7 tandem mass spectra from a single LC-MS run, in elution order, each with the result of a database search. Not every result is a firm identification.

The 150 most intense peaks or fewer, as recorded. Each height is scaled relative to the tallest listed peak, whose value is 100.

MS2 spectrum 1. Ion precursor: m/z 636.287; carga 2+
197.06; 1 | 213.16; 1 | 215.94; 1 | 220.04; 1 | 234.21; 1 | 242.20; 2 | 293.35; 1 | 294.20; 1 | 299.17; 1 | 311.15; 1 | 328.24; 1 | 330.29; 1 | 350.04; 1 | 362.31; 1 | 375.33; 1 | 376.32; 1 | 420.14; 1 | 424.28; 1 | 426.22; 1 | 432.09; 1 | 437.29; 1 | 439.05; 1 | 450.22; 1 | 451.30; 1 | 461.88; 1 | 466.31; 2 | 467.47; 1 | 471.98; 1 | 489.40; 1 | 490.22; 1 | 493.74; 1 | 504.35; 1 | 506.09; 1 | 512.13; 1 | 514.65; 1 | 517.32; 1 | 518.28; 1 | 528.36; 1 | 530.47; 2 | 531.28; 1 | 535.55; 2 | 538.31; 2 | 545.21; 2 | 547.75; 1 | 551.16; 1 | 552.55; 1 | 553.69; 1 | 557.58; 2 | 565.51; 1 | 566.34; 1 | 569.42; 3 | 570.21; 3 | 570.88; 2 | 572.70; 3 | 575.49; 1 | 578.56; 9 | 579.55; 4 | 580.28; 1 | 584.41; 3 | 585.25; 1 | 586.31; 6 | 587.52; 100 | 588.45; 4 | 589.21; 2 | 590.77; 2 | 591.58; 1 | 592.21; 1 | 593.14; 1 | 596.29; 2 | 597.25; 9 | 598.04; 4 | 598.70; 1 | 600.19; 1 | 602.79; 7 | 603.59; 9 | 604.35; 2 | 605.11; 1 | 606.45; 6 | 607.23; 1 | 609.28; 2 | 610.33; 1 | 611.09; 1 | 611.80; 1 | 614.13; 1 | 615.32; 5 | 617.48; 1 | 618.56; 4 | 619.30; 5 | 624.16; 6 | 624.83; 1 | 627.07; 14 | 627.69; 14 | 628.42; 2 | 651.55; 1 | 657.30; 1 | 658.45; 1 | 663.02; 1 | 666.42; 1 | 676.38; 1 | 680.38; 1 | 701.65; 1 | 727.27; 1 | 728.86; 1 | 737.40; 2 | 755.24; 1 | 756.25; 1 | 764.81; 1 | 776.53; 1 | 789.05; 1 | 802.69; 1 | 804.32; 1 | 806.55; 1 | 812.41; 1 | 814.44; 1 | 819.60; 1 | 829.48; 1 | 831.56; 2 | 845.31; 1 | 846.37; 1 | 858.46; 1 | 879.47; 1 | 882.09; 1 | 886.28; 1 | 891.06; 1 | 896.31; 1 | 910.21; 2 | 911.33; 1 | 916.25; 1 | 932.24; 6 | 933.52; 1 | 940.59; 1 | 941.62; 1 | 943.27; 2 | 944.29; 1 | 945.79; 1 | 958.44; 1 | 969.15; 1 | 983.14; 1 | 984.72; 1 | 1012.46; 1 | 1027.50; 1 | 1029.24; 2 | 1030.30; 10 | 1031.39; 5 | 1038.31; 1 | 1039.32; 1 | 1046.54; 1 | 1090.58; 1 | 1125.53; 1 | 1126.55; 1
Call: LKSGMS[Phospho]PEQSK
Confidence: almost certain, 98%
Chemical formula: C49H87N14O21PS; Bonds covered: 2 of 10; Taxon: Mus musculus
Peak identities: 242.20 (b2); 570.21 (y5-H2O); 586.31 (b6-H3PO4); 587.52 (precursor-H3PO4++); 627.07 (precursor-H2O++); 910.21 (b8); 911.33 (b8 isotope); 932.24 (y9-H3PO4); 1030.30 (y9); 1031.39 (y9 isotope)

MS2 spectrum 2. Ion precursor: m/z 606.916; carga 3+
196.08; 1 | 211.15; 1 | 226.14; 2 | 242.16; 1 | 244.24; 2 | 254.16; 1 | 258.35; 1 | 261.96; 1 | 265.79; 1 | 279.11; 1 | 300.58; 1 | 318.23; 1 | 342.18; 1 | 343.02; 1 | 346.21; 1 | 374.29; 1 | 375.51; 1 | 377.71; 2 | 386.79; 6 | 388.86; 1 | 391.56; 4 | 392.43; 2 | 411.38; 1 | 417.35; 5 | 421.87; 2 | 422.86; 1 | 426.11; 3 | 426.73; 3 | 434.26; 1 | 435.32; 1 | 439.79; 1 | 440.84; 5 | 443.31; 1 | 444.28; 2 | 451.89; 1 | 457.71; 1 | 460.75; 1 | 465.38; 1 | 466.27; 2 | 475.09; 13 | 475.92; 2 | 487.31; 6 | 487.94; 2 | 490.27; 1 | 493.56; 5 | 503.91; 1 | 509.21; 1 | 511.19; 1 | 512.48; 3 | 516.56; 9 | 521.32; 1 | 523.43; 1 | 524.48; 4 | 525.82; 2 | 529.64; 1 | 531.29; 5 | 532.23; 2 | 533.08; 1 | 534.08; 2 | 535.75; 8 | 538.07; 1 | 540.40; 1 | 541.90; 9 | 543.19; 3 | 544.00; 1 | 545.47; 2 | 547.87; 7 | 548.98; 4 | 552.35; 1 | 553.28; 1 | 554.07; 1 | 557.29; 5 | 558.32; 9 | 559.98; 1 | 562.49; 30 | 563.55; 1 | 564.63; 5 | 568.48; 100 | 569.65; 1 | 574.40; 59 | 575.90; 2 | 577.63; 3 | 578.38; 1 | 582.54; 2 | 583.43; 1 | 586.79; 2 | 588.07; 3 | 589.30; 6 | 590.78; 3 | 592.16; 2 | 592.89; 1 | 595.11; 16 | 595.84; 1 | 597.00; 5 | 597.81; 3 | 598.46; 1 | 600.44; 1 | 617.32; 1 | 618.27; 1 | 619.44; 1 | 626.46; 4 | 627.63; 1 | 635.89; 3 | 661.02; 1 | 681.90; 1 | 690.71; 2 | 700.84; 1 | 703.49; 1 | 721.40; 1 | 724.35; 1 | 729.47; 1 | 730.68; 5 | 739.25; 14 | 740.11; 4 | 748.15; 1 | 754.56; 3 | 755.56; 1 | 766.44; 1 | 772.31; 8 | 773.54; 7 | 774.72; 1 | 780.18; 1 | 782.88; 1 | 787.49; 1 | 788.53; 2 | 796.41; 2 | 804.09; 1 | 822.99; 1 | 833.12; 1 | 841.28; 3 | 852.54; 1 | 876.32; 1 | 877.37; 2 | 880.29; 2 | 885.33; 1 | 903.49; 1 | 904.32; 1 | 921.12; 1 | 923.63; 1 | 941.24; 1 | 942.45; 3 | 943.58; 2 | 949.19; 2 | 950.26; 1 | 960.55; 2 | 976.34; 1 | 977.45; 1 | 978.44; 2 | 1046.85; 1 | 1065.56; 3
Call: S[Phospho]SSPERRS[Phospho]PGSPVC[Carbamidomethyl]R
Confidence: about even, 40%
Competing matches: SS[Phospho]SPERRS[Phospho]PGSPVC[Carbamidomethyl]R (less likely, 30%); SSS[Phospho]PERRS[Phospho]PGSPVC[Carbamidomethyl]R (less likely, 25%)
Too few site-determining ions to place the modification firmly.
Taxon: Mus musculus
Peak identities under the best match: 386.79 (y7++); 440.84 (b7++); 475.09 (b8-H3PO4++); 516.56 (b14-H3PO4+++ or y13-H2O+++); 531.29 (y4); 532.23 (y4 isotope); 568.48 (b5); 569.65 (b5 isotope); 574.40 (precursor-H3PO4+++); 739.25 (y12++); 772.31 (y7)

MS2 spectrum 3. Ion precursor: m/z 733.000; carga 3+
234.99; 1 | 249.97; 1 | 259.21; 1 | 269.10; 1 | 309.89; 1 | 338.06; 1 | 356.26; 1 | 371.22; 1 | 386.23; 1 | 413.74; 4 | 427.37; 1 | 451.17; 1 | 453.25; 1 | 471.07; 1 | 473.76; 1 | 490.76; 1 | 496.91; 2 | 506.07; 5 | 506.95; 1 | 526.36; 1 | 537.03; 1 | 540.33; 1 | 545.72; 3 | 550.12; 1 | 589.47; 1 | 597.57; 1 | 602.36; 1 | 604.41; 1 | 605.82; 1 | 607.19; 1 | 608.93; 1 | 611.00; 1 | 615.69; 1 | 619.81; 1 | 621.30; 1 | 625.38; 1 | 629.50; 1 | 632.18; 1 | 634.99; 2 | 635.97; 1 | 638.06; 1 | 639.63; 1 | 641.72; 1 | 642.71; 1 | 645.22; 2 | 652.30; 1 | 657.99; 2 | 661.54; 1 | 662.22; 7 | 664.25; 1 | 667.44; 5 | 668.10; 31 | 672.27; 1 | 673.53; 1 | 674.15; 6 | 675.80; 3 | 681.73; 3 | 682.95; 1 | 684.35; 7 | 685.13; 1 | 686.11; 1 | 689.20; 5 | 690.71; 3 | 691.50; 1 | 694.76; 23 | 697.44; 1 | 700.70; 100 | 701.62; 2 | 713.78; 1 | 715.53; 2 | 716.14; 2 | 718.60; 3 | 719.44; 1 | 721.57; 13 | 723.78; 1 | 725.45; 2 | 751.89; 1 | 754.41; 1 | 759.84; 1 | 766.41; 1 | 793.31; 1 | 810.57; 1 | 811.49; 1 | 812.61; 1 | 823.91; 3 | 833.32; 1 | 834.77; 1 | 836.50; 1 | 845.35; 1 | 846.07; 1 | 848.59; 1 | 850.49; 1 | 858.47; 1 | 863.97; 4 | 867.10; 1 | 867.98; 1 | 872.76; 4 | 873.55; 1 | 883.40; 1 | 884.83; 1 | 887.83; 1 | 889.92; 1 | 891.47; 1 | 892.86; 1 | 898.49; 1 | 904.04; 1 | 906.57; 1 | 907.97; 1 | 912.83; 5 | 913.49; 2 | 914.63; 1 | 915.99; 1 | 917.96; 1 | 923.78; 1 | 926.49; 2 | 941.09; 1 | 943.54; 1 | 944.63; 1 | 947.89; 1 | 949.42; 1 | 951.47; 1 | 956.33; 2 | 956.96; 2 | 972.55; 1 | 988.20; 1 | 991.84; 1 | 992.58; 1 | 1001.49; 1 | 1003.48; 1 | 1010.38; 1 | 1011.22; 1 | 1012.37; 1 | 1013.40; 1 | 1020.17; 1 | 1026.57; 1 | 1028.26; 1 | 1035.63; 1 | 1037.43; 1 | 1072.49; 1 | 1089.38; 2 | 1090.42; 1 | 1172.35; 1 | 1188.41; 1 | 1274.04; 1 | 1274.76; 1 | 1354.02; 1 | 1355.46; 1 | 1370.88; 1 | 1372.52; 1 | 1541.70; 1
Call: GASAS[Phospho]PQGRQS[Phospho]PSPSTRPIR
Confidence: less likely, 35%
Competing matches: GAS[Phospho]ASPQGRQS[Phospho]PSPSTRPIR (less likely, 20%); GASAS[Phospho]PQGRQSPS[Phospho]PSTRPIR (less likely, 20%); GAS[Phospho]ASPQGRQSPS[Phospho]PSTRPIR (less likely, 10%)
Too few site-determining ions to place the modification firmly.
Taxon: Mus musculus
Peak identities under the best match: 413.74 (y7++); 506.07 (y9++); 545.72 (b11-H3PO4++); 662.22 (b7-NH3); 690.71 (y18+++); 700.70 (precursor-H3PO4+++); 872.76 (y15++); 956.33 (y16++); 1089.38 (b11-H3PO4); 1090.42 (b11-H3PO4 isotope)

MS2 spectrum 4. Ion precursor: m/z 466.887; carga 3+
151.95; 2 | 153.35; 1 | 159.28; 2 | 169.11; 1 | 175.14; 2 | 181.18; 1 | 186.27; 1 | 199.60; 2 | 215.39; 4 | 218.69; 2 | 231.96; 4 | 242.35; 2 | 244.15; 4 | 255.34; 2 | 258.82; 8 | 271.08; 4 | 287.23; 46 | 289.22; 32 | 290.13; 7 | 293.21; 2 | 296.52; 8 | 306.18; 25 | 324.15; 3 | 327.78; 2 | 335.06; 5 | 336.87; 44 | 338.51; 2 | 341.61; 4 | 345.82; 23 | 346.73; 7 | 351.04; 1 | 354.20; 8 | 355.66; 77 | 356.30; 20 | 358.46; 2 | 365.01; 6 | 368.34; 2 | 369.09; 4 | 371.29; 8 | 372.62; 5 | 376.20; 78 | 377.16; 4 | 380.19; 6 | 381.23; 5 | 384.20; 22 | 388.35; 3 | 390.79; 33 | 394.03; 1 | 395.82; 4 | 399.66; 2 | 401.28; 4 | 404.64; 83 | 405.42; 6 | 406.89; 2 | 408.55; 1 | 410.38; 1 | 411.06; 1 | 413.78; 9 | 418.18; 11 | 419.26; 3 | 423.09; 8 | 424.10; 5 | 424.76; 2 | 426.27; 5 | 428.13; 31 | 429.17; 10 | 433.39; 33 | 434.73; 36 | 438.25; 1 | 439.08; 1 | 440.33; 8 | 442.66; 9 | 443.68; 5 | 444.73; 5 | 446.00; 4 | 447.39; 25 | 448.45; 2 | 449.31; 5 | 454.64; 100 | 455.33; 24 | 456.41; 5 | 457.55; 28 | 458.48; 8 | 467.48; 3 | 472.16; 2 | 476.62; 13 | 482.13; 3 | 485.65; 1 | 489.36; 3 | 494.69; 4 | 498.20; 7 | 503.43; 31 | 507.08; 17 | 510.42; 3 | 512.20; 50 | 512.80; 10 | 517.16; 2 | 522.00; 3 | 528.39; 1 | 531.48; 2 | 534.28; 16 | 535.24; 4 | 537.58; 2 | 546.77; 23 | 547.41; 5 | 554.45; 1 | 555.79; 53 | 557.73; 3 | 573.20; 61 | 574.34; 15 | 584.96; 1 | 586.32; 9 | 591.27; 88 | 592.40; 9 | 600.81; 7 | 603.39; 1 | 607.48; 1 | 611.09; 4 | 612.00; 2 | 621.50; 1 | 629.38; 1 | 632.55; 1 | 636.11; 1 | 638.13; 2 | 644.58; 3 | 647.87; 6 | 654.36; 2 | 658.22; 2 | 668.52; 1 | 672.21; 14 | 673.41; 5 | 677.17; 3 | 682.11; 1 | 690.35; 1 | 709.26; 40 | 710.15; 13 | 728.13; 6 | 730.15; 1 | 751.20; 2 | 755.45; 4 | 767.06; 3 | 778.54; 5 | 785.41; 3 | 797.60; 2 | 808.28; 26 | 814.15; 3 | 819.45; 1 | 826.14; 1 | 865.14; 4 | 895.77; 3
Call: SRS[Phospho]LGGAVGSASGGR
Confidence: about even, 50%
Competing matches: S[Phospho]RSLGGAVGSASGGR (about even, 45%)
Too few site-determining ions to place the modification firmly.
Taxon: Mus musculus
Peak identities under the best match: 175.14 (y1); 244.15 (b2); 289.22 (y3); 296.52 (y7++); 306.18 (b7-H3PO4++); 345.82 (y8++); 376.20 (y4); 377.16 (y4 isotope); 384.20 (b9-H3PO4++); 404.64 (b8++); 426.27 (b4-H3PO4); 433.39 (b9++); 476.62 (b10++); 507.08 (b12-H3PO4++ or b4-NH3); 512.20 (b11++); 534.28 (y6); 546.77 (b12-H2O++); 555.79 (b12++); 591.27 (y7); 592.40 (y7 isotope); 709.26 (b7); 710.15 (b7 isotope); 808.28 (b8)

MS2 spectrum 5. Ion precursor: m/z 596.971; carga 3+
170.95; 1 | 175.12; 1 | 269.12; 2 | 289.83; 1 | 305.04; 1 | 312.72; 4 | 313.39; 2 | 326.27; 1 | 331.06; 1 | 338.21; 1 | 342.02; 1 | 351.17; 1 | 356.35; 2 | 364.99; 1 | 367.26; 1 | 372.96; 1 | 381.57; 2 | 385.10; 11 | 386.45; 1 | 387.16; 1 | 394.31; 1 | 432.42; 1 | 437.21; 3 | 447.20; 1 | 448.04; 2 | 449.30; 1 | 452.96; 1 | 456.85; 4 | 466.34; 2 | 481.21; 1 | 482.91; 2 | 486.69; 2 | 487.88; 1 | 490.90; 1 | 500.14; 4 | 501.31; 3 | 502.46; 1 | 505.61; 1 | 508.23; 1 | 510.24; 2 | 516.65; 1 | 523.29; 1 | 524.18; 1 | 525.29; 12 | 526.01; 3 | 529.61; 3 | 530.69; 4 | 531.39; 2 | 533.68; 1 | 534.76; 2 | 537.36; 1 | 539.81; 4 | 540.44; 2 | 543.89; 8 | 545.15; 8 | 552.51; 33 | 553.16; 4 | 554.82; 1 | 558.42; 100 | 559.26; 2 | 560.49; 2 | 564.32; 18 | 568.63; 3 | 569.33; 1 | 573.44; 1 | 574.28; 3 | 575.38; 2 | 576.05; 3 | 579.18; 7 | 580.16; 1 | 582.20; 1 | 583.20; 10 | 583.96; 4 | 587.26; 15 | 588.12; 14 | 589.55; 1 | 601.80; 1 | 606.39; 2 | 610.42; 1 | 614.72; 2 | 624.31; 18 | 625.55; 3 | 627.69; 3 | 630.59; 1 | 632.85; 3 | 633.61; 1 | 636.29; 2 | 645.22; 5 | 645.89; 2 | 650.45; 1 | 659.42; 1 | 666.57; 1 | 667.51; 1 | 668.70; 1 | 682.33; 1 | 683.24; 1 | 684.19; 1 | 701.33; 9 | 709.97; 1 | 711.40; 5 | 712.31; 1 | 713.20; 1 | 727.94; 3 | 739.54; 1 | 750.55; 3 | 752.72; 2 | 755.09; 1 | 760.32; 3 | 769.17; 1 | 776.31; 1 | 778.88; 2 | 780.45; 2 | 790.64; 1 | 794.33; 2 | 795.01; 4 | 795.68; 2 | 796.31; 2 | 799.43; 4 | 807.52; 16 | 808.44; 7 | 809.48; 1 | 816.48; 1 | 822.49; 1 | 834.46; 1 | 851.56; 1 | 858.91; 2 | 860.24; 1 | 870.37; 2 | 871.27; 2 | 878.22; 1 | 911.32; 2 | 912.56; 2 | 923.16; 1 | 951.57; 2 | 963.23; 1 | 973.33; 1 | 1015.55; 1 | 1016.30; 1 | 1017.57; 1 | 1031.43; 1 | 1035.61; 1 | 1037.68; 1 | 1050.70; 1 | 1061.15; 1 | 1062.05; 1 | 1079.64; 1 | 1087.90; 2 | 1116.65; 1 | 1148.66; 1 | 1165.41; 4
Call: RIPSAVSS[Phospho]PLNSPLDR
Confidence: almost certain, 99%
Chemical formula: C73H126N23O27P; Bonds covered: 7 of 15; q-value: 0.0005; Taxon: Mus musculus
Peak identities: 312.72 (b6++); 385.10 (y3-H2O); 437.21 (b4-NH3); 525.29 (b5); 539.81 (y9++); 552.51 (b11-H3PO4++); 564.32 (precursor-H3PO4+++); 583.20 (y10++); 587.26 (y5); 606.39 (b6-H2O); 624.31 (b6); 632.85 (y11++); 701.33 (y6); 711.40 (b7); 712.31 (b7 isotope); 750.55 (b14++); 760.32 (y14++); 780.45 (b8-H3PO4); 1165.41 (y10)

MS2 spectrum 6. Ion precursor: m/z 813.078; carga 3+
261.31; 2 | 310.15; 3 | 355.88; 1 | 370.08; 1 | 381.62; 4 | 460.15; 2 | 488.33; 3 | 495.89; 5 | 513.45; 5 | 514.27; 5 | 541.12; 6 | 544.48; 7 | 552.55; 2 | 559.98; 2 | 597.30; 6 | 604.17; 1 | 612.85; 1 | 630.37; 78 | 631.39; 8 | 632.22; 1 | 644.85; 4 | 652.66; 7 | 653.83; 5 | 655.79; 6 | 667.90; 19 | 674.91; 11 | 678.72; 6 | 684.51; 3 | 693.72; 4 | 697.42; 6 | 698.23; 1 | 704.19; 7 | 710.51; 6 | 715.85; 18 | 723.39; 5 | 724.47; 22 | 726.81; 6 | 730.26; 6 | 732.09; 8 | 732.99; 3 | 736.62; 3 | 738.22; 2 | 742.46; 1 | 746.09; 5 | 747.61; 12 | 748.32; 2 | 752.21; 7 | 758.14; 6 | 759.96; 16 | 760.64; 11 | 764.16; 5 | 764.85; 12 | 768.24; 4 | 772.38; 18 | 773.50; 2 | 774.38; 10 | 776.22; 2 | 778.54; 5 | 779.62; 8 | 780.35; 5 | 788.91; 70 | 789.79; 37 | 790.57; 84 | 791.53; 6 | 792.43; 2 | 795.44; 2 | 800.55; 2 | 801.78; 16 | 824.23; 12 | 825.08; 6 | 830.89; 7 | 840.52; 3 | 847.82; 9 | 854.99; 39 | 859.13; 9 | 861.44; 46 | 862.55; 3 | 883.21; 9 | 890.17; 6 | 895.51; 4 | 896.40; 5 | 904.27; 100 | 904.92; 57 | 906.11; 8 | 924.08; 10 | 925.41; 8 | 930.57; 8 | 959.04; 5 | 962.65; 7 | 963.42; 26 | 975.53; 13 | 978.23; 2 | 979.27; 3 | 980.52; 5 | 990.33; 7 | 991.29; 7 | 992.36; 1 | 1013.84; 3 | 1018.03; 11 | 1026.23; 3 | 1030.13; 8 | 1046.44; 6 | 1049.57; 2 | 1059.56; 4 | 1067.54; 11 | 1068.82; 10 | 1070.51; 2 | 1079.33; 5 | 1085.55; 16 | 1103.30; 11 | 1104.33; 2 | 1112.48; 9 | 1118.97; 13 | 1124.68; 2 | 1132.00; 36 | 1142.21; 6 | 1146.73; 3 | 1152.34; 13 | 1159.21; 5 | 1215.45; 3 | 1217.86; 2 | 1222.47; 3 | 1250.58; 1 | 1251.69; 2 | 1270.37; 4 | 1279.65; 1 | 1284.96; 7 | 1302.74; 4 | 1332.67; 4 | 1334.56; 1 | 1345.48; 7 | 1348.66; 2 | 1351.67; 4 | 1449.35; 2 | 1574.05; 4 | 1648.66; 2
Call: IVPHPSSAAEVVFLEAC[Carbamidomethyl]PETQR
Confidence: almost certain, 99%
Chemical formula: C107H169N29O34S; Bonds covered: 8 of 21; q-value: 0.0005
Peak identities: 544.48 (b5); 630.37 (y5); 667.90 (b13++); 724.47 (b14++); 772.38 (y6-H2O); 788.91 (b15++); 790.57 (y6); 791.53 (y6 isotope); 861.44 (y7); 862.55 (y7 isotope); 904.27 (y16++); 904.92 (b17++); 1085.55 (y9-H2O); 1132.00 (b21++)

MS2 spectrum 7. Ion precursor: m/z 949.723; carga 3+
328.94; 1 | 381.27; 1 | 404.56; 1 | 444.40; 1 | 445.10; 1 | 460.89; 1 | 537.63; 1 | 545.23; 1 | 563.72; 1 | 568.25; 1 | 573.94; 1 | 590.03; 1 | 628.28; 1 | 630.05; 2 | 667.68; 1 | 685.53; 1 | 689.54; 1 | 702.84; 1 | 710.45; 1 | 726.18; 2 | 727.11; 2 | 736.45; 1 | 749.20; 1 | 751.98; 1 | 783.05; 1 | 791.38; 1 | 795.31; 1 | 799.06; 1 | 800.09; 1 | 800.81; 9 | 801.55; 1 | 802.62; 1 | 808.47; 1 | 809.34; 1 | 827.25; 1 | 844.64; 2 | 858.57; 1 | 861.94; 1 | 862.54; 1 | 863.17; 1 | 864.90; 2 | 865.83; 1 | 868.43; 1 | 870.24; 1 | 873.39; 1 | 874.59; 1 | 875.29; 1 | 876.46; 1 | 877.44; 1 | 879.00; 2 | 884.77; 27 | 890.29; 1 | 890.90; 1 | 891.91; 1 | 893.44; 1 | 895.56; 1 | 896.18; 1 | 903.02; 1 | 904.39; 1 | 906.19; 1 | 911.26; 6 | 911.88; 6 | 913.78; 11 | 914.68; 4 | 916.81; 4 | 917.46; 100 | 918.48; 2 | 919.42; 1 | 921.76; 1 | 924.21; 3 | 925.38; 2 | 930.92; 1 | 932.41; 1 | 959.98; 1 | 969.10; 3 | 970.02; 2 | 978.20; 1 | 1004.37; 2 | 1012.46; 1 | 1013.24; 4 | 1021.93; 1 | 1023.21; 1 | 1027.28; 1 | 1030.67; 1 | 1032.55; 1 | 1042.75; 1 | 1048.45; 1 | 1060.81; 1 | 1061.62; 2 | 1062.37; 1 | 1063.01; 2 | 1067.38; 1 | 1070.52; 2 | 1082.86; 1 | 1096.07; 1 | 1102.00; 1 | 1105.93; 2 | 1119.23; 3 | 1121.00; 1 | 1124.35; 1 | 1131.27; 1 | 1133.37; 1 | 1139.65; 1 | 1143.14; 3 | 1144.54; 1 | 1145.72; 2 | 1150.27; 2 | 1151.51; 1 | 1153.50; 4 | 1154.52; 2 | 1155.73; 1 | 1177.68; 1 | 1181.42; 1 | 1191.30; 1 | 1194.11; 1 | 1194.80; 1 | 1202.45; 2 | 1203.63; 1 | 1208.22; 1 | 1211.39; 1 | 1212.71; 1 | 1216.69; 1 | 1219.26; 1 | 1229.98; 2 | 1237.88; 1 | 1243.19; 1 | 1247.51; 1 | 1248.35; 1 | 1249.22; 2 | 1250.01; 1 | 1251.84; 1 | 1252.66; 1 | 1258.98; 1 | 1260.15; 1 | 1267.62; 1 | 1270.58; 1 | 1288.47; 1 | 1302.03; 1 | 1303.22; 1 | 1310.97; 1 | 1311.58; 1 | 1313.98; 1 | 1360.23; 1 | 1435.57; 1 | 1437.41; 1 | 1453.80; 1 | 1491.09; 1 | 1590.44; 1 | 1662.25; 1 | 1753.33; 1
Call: KAEDS[Phospho]DS[Phospho]EPEPEDNVRLWEAGWK
Confidence: almost certain, 99%
Chemical formula: C116H173N31O49P2; Bonds covered: 5 of 22; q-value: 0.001; Taxon: Mus musculus
Peak identities: 630.05 (y10++); 800.81 (y13++); 864.90 (y14++); 913.78 (y15++); 917.46 (precursor-H3PO4+++); 924.21 (b8-H3PO4); 925.38 (b8-H3PO4 isotope); 969.10 (y16-H2O++); 1061.62 (y17++); 1153.50 (y19-H3PO4++)

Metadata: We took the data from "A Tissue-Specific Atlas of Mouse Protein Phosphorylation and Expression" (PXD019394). The sample was taken from Mus musculus. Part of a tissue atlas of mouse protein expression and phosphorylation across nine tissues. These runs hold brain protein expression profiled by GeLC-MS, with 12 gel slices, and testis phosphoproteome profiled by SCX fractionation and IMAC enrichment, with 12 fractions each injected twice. Recorded for this sample: run type: fraction series; material: testis; extract: phosphopeptides, SCX-IMAC enrichment; fraction: 10. The proteins underwent trypsin digestion. The measurements used LTQ Orbitrap as the mass spectrometer and CID for fragmentation. Expect fragment mass errors of up to 0.5 m/z.